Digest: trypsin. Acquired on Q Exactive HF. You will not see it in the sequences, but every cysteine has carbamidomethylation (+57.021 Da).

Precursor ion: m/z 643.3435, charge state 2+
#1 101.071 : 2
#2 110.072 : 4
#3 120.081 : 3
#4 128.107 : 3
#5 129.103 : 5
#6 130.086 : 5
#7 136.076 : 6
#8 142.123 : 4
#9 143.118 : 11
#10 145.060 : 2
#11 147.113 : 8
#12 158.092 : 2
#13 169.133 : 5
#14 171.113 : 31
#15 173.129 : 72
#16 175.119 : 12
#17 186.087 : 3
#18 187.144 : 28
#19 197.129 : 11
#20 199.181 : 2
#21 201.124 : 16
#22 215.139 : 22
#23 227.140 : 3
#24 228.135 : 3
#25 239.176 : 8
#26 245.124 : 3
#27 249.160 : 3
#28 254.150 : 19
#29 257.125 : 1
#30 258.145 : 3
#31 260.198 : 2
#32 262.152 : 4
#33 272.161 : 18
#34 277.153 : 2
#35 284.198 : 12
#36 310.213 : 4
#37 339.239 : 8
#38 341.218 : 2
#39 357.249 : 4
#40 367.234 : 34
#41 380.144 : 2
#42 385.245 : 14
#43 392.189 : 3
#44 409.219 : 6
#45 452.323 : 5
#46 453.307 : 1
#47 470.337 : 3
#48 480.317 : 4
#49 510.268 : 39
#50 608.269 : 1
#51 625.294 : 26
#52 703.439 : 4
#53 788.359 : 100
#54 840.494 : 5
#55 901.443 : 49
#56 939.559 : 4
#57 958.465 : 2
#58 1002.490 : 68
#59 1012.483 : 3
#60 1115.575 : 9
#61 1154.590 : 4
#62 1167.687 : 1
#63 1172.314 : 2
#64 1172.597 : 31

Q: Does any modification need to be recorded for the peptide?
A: Modifications to report: none.

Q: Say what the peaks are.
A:
| m/z | ion |
|---|---|
| 175.12 | y1 |
| 262.15 | y2 |
| 409.22 | y3 |
| 510.27 | y4 |
| 625.29 | y5 |
| 788.36 | y6 |
| 901.44 | y7 |
| 1002.49 | y8 |
| 1115.58 | y9 |
| 1172.60 | y10 |
| 171.11 | b2 |
| 284.20 | b3 |
| 385.25 | b4 |
| 158.09 | y1-NH3 |
| 245.12 | y2-NH3 |
| 392.19 | y3-NH3 |
| 608.27 | y5-NH3 |
| 1154.59 | y10-H2O |
| 367.23 | b4-H2O |
| 480.32 | b5-H2O |
| 143.12 | a2 |
| 357.25 | a4 |
| 187.14 | internal-LT-CO |
| 197.13 | internal-LT-H2O |
| 215.14 | internal-LT |
| 249.16 | internal-IY-CO |
| 254.15 | internal-GLT-H2O |
| 272.16 | internal-GLT |
| 277.15 | internal-IY |
| 380.14 | internal-YDT |
| 120.08 | immonium F |
| 136.08 | immonium Y |

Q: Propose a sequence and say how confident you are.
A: IGLTIYDTFSR, probability 99%

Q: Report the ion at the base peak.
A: The ion y6 gives the peak at m/z 788.359; it corresponds to the last 6 residues (YDTFSR), charge 1+.

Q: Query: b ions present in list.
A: b2, b3 and b4.

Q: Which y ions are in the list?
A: y1, y2, y3, y4, y5, y6, y7, y8, y9 and y10.

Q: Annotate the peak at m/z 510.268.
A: The identity of the m/z 510.268 peak is y4: the last 4 residues (TFSR), charge 1+.